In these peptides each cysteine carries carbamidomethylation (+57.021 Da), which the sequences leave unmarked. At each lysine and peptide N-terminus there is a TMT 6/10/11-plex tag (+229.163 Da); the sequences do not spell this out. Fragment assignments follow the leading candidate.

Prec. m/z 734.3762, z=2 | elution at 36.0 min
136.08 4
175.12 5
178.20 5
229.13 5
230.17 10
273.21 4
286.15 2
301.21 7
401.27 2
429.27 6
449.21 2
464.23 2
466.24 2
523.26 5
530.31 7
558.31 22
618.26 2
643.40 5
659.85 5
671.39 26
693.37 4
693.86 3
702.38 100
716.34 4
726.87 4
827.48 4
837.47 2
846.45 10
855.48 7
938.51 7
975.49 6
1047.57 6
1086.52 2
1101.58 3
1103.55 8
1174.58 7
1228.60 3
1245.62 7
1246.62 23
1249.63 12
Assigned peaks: immonium Y (136.08); y(1) (175.12); whole tag (230.17); a(1) (273.21); y(2)-NH3 (286.15); b(1) (301.21); a(2) (401.27); b(2) (429.27); y(3)-NH3 (449.21); y(3) (466.24); a(3) (530.31); b(3) (558.31); a(4) (643.40); b(4) (671.39); p-CH4SO^2 (702.38); a(6) (827.48); b(6)-H2O (837.47); y(7)-CH4SO (846.45); b(6) (855.48); b(7)-CH4SO (938.51); y(8)-CH4SO (975.49); b(8)-CH4SO (1101.58); y(9)-CH4SO (1103.55)
Leading candidate: AQELPSM[Oxidation]YQR, almost certain
Molecular formula: C60[13C]4H103N16[15N]O20S; Protein: Prohibitin-2 (Phb2, O35129); Taxon: Mus musculus; Neutral mass: 1466.738 Da; Termini: one end was not made by the enzyme; Order taken from the database: P5-S6, Y8-Q9

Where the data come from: Source organism: Mus musculus. Study of how liver-specific loss of the biotin ligase Hlcs, which removes all biotin-dependent carboxylation, changes the liver proteome. Livers of 24 h fasted Hlcs floxed mice injected with eGFP (control) or iCre virus were pooled in one TMT 10-plex set and fractionated into 24 fractions. Experimental condition: run type: fraction series; material: liver; genotype: Hlcs floxed; time: 24 h fasted; tmt mix: eGFP-injected control and iCre-injected Hlcs liver knockout; fraction: 23. Proteins were subjected to digestion with trypsin. Fragmentation: HCD; instrument: Orbitrap Fusion Lumos.